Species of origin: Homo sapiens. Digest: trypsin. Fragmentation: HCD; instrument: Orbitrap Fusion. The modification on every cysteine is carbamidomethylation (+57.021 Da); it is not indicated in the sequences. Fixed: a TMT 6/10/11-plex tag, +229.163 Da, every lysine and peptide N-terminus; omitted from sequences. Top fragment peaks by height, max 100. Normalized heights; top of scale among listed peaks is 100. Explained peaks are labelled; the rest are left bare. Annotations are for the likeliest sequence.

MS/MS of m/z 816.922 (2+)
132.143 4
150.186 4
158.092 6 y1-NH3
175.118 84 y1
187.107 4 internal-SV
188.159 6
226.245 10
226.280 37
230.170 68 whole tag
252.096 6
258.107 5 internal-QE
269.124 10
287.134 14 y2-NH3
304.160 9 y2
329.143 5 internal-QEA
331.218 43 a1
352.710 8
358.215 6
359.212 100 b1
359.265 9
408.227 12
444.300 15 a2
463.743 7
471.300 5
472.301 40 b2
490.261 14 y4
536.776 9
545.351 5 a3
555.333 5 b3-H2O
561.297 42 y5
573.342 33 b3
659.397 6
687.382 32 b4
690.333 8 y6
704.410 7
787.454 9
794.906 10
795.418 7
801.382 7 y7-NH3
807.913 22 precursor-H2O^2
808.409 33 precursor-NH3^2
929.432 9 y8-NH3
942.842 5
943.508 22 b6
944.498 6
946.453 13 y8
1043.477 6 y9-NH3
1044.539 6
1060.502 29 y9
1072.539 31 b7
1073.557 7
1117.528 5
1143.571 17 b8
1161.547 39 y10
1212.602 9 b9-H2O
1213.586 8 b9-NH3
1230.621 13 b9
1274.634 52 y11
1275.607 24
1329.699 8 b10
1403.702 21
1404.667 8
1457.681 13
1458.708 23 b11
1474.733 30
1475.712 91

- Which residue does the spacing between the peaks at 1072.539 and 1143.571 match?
  They sit 71.032 apart, and that matches alanine (A) (residue mass 71.037).

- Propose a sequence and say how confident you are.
    ELTNQQEASVER, very high, 99%

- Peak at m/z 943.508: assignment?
  m/z 943.508 is identified as b6, representing the first 6 residues (ELTNQQ), charge 1+.